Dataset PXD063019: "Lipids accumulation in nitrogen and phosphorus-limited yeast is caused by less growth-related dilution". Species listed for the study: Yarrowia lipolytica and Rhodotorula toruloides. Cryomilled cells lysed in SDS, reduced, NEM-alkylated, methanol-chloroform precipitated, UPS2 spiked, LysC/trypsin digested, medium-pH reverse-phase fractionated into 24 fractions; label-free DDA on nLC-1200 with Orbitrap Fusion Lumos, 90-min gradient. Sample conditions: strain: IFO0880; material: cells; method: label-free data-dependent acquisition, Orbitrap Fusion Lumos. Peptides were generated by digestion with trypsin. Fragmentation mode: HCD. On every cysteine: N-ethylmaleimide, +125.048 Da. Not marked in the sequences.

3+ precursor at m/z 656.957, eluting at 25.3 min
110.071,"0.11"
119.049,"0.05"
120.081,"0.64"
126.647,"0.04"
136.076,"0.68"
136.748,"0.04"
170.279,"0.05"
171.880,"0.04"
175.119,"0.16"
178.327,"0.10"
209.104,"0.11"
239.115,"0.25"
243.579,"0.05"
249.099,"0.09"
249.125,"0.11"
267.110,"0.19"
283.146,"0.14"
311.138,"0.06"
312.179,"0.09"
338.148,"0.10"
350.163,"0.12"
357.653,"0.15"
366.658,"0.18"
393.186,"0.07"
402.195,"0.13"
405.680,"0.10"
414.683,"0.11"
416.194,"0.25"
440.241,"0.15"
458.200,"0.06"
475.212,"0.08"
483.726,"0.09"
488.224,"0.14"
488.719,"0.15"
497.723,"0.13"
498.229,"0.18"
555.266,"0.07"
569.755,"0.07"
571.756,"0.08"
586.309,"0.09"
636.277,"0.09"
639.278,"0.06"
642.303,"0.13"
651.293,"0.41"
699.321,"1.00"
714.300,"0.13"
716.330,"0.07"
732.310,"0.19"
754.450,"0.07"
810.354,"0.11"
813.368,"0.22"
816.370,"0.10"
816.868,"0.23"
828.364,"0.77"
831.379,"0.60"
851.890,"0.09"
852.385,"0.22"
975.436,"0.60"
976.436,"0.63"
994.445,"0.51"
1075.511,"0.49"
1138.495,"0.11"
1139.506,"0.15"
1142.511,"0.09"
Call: EHAHAADVYFEGSDQHR - 0.99
Calculated monoisotopic mass: 1967.8511 Da
Intensity explained: 79%
Bond coverage: 13 of 16
Species: Rhodotorula toruloides
Observed mass: 1967.849 Da
Fragment ions:
110.071	H immonium
120.081	F immonium
136.076	Y immonium
175.119	y1
209.104	HA internal
239.115	a2
249.099	b2-H2O
267.110	b2
283.146	YF-CO internal
311.138	YF internal
312.179	y2
338.148	b3
350.163	y6^2
357.653	b7-H2O^2
366.658	b7^2
405.680	y7-H2O^2
414.683	y7^2
416.194	b8^2
440.241	y3
475.212	b4
488.224	y8^2
488.719	b9-H2O^2
497.723	b9^2
555.266	y4
569.755	y9^2
642.303	y5
651.293	parent-NH3^3
699.321	y6
714.300	b7-H2O
732.310	b7
810.354	y7-H2O
813.368	b8-H2O
816.370	y14^2
828.364	y7
831.379	b8
851.890	y15^2
975.436	y8
976.436	b9-H2O
994.445	b9
1138.495	y9